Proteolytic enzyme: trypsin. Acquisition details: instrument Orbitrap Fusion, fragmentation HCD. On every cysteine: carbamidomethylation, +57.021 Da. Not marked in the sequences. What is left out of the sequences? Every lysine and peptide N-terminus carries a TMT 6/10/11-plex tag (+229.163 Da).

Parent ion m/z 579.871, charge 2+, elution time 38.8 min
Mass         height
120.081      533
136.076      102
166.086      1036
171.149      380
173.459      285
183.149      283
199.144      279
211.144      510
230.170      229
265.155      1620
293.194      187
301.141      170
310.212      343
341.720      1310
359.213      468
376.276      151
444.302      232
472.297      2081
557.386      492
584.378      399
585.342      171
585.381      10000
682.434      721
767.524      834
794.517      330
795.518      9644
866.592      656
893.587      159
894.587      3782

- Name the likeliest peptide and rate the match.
  ELIPLVVF
Assignment confidence: confident, 99%
Competing matches: -

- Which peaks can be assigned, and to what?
  y1+: 166.086
y2+: 265.155
b1+: 359.213
b2+: 472.297
b3+: 585.381
b4+: 682.434
b5+: 795.518
b6+: 894.587
a2+: 444.302
a3+: 557.386
a5+: 767.524
a6+: 866.592
VV-CO internal: 171.149
IP-CO internal: 183.149
VV internal: 199.144
IP internal: 211.144
PLV internal: 310.212
F immonium: 120.081
whole tag: 230.170

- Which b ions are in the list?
  b1, b2, b3, b4, b5 and b6.